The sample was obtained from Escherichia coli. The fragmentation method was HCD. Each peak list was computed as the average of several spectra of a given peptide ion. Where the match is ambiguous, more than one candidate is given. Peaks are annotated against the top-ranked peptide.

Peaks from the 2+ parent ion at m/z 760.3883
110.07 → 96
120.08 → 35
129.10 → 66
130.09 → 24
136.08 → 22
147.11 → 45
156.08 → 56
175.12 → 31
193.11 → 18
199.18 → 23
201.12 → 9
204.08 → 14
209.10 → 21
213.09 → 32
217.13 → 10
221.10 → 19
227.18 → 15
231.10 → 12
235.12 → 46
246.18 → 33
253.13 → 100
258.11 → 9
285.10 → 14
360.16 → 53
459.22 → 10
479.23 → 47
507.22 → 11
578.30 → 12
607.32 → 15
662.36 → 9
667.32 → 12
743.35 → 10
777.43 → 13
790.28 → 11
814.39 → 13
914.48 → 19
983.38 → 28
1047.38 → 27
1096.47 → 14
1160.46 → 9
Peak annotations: 156.08 [y1], 253.13 [y2], 479.23 [y4], 607.32 [y5], 777.43 [y7], 914.48 [y8], 360.16 [b3], 507.22 [b4], 743.35 [b6], 814.39 [b7], 235.12 [y2-H2O], 217.13 [a2], 209.10 [internal HA], 213.09 [internal PD], 459.22 [internal PDFV], 667.32 [internal PDFVHA], 110.07 [imm(H)], 120.08 [imm(F)]
Best hit: FPDFVHAVKPEPH
Match confidence: firm
Chemical formula: C73H102N18O18
Matched intensity: 56%
Backbone bonds with an ion: 9 of 12
Organism: Escherichia coli